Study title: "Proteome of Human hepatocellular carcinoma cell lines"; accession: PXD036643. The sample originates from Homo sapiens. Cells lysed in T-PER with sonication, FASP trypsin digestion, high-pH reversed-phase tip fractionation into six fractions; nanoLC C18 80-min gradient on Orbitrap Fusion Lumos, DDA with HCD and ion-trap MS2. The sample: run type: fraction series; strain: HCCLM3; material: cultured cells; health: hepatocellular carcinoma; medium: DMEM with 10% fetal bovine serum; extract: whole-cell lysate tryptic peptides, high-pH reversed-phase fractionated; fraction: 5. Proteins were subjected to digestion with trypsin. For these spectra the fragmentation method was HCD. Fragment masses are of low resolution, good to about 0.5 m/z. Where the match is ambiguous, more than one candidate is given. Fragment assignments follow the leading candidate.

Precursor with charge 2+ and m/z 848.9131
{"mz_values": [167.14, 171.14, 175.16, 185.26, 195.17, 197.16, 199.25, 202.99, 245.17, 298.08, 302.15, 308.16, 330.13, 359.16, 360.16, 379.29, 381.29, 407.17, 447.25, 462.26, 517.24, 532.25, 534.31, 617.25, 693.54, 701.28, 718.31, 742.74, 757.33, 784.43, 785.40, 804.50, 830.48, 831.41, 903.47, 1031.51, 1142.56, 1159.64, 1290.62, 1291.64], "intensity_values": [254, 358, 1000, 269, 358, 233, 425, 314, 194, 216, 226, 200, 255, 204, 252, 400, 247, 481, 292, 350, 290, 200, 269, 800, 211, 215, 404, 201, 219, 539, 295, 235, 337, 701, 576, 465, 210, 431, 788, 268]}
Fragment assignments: {"175.16": "y1 +R", "534.31": "y4 +PFD", "718.31": "y6 +PS", "903.47": "y9 +GGA", "1031.51": "y10 +Q", "1159.64": "y11 +Q", "1290.62": "y12 +M", "742.74": "y14^2+ +GH", "407.17": "b4", "517.24": "y4-17", "701.28": "y6-17", "1142.56": "y11-17", "195.17": "b2-18", "185.26": "a2", "379.29": "a4", "1291.64": "y12 isotope"}
Candidates, best first:
* VLGHMQQGGAPSPFDR: very strong
Elemental formula: C73H113N23O22S
Precursor mass error: -2.0 ppm
Explained intensity: 47%
Cleavages seen: 8 of 15
Source protein: ATP-dependent 6-phosphofructokinase, platelet type (PFKP, Q01813)
Neutral mass: 1695.812 Da
Termini: one end was not made by the enzyme
Order not shown by the fragments: V1-L2, G3-H4, G8-A10, P11-S12, P13-D15